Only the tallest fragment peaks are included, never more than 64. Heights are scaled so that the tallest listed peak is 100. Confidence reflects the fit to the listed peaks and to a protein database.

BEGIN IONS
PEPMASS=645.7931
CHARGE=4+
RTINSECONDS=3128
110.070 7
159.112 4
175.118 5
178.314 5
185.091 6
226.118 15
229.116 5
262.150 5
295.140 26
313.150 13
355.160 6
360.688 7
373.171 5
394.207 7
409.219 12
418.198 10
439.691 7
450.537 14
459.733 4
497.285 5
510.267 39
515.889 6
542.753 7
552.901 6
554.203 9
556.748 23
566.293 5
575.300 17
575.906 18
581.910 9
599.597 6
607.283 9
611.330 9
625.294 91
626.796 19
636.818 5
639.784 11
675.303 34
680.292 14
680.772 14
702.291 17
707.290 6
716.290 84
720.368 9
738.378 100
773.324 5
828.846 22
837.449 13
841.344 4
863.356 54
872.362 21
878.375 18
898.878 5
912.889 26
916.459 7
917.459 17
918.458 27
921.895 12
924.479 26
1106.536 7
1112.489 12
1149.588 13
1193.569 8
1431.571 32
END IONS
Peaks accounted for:
m/z 110.070: imm(H)
m/z 175.118: y1
m/z 226.118: PQ internal
m/z 229.116: ID internal
m/z 262.150: y2
m/z 313.150: y5(2+)
m/z 360.688: y6-H2O(2+)
m/z 409.219: y3
m/z 439.691: b9(2+)
m/z 510.267: y4
m/z 552.901: b16(3+)
m/z 554.203: PHPC[Trioxidation]A internal
m/z 556.748: b11(2+)
m/z 566.293: y10-H2O(2+)
m/z 575.300: y10(2+)
m/z 581.910: b17(3+)
m/z 607.283: y5-H2O
m/z 625.294: y5
m/z 680.772: b13(2+)
m/z 707.290: b14-H2O(2+)
m/z 716.290: b14(2+)
m/z 720.368: y6-H2O
m/z 738.378: y6
m/z 828.846: b16(2+)
m/z 837.449: y7
m/z 863.356: b17-H2O(2+)
m/z 872.362: b17(2+)
m/z 878.375: b9
m/z 912.889: b18-H2O(2+)
m/z 921.895: b18(2+)
m/z 924.479: y8
m/z 1112.489: b11
m/z 1149.588: y10
m/z 1431.571: b14
Best match: AAHSSHSAEPHPC[Trioxidation]APQSVIDTFSR (85%)
Molecular formula: C107H162N34O39S | Calculated monoisotopic mass: 2579.1459 Da | Mass error: -1.0 ppm | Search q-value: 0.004 | Residues whose order the peaks leave open: A1-E9, P10-H11, P12-C13, P15-Q16

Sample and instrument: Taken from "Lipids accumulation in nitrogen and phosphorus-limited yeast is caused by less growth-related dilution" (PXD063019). Organisms in this study: Yarrowia lipolytica and Rhodotorula toruloides. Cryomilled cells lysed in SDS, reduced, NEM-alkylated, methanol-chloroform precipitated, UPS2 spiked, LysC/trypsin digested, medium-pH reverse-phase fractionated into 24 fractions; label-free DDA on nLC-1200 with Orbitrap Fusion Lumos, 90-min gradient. Sample details: strain: IFO0880; material: cells; method: label-free data-dependent acquisition, Orbitrap Fusion Lumos. Digestion enzyme: trypsin. The fragmentation method was HCD.